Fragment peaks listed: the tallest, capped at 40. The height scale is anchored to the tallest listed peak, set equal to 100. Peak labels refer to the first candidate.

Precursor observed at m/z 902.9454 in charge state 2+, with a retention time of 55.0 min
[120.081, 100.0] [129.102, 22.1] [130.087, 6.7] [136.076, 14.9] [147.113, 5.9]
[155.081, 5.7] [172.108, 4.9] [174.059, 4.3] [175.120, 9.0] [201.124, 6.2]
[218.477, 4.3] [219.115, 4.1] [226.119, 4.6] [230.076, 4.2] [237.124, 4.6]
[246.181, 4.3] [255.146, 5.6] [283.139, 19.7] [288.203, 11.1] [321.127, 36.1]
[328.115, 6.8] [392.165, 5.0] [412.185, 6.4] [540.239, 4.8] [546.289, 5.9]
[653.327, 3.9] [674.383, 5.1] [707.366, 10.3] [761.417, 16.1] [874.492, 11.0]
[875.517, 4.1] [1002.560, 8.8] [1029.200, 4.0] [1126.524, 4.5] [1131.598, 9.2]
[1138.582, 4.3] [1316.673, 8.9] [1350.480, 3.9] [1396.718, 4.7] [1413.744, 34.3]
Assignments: {"120.08": "immonium F", "155.08": "internal-PG", "174.06": "b1", "175.12": "y1", "201.12": "internal-LS", "219.12": "internal-FA", "226.12": "internal-APG", "283.14": "internal-PGQ", "288.20": "y2", "321.13": "b2", "392.17": "b3", "412.19": "internal-PGQE", "540.24": "internal-PGQEQ", "546.29": "y4", "653.33": "internal-PGQEQL", "674.38": "y5", "707.37": "y12 2+", "761.42": "y6", "874.49": "y7", "1002.56": "y8", "1131.60": "y9", "1316.67": "y11", "1396.72": "y12-NH3", "1413.74": "y12"}
Likeliest peptide: (ac)-MFAPGQEQLSKEEIR [50%]; else (ac)-MFAPGQEQLSKEELR [50%]
The I/L forms fit the peaks equally well.

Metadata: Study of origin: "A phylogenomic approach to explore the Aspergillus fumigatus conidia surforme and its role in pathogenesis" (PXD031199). Digestion of the proteins employed trypsin. The instrument used was Q Exactive HF.